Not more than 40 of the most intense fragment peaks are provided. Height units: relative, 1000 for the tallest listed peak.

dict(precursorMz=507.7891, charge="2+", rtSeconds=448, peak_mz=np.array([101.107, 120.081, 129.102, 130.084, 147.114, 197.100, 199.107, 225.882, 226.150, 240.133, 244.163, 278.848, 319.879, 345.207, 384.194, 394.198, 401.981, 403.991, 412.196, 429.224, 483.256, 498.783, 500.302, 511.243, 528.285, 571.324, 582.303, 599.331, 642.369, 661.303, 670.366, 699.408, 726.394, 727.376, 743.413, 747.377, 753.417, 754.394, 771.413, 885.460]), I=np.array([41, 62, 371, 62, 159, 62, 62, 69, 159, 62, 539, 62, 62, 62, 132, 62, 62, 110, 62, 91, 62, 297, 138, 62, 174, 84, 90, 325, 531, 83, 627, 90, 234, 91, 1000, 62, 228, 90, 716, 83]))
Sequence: RGQSVAATPK (confident, 99%)
Modifications: none
Theoretical neutral mass: 1013.5618 Da
Share of listed intensity explained: 59%
Neutral mass: 1013.564 Da
Marked peaks: 771.41 b8, 670.37 b7, 244.16 y2, 642.37 a7, 129.10 y1-H2O, 599.33 b6, 498.78 parent-H2O 2+, 528.29 b5, 147.11 y1, 429.22 b4, 582.30 b6-NH3, 754.39 b8-NH3, 130.08 y1-NH3, 197.10 b2-NH3, 199.11 int. TP, 345.21 y3, 412.20 b4-NH3, 101.11 imm. K

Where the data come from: Biological source: Oryctolagus cuniculus cuniculus. Sample conditions: strain: paternal line R; material: spermatozoa. Cleavage enzyme: trypsin. Instrument: TripleTOF 5600.